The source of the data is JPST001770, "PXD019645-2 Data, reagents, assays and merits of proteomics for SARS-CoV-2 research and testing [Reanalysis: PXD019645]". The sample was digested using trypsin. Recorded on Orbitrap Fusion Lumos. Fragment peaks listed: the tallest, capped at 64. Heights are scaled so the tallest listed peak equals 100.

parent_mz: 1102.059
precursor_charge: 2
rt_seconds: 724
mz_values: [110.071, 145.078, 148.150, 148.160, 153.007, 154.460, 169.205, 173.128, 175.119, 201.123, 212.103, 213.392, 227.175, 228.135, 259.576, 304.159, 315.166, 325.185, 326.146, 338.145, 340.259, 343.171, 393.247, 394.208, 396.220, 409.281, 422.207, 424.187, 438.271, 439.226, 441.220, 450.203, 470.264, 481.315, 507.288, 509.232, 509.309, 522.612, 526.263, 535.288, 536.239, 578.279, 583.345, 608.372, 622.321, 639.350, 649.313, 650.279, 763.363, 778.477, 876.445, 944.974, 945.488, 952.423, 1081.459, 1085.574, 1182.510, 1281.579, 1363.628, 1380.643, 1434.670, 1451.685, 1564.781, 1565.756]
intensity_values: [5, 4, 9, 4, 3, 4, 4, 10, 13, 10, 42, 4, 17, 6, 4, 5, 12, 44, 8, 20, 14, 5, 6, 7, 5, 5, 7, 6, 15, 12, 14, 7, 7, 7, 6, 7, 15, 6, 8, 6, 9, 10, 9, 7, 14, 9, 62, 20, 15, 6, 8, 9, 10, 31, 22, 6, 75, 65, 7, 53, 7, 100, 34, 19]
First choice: SLNPNLLAVVTESTDAHHER, probability 99%
PTMs: none
Elemental formula: C93H151N29O33
Intensity explained: 76%
Neutral mass: 2202.103 Da
Order not fixed by the main ion series: S1-L2, P4-N5, S13-D15
Fragment assignments:
mz,ion
110.071,H immonium
173.128,a2
175.119,y1
201.123,b2
212.103,internal NP
227.175,internal LL
228.135,internal LN
304.159,y2
315.166,b3
325.185,internal LNP
326.146,internal NPN
394.208,b4-H2O
424.187,y3-NH3
438.271,internal PNLL
439.226,internal LNPN
441.220,y3
509.232,b5-NH3
509.309,internal PNLLA
526.263,b5
578.279,y4
608.372,internal PNLLAV
622.321,b6-NH3
639.350,b6
649.313,y5
944.974,y17++
952.423,y8
1081.459,y9
1182.510,y10
1281.579,y11
1363.628,y12-NH3
1380.643,y12
1434.670,y13-NH3
1451.685,y13
1564.781,y14